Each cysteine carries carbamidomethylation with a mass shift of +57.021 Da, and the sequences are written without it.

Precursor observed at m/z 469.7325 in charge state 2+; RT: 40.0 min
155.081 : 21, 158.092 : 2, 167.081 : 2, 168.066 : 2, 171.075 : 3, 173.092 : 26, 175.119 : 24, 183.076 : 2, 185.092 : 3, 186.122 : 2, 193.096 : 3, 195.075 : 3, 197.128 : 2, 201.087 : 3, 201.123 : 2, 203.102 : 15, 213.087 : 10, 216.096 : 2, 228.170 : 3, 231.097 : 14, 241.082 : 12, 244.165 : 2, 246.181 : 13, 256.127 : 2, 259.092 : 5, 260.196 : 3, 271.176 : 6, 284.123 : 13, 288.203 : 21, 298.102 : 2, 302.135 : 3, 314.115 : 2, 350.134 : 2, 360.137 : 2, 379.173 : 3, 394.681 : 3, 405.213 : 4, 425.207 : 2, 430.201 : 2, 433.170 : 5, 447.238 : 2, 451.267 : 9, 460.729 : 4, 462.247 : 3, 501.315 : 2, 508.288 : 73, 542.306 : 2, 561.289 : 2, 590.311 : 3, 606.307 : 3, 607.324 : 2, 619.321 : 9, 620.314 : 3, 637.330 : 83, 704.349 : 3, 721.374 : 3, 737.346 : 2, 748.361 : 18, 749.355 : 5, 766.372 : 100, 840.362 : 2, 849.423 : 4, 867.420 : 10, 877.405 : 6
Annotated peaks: y1+ = 175.12, y2+ = 288.20, y3+ = 451.27, y4+ = 508.29, y5+ = 637.33, y6+ = 766.37, y7+ = 867.42, b2+ = 173.09, b3+ = 302.14, y1-NH3+ = 158.09, y2-NH3+ = 271.18, y5-H2O+ = 619.32, y6-H2O+ = 748.36, y7-H2O++ = 425.21, b2-H2O+ = 155.08, b3-H2O+ = 284.12, parent-H2O++ = 460.73, int. TE-CO = 203.10, int. TE-H2O = 213.09, int. TE = 231.10, int. EE-H2O = 241.08, int. EE = 259.09, int. EGY = 350.13, int. TEE = 360.14
What it could be: {"ATEEGYLR": "99%"}
Formula: C40H63N11O15
Calculated monoisotopic mass: 937.4505 Da
Bond coverage: 7 of 7
Protein's organism: Aquifex aeolicus
Measured neutral mass: 937.450 Da
Peptide ends: one end was not made by the enzyme
Residues the ladder does not order: none

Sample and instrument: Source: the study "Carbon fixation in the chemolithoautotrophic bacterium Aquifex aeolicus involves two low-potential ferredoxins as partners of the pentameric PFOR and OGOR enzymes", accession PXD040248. Source species: Aquifex aeolicus. Sample details: strain: VF5; material: cells; medium: SME mineral medium with thiosulfate under H2/CO2; time: late exponential phase; extract: total protein extract (5% SDS), S-Trap digestion. Enzymatic digestion was performed using trypsin. Fragmentation by HCD; spectra measured on Q Exactive.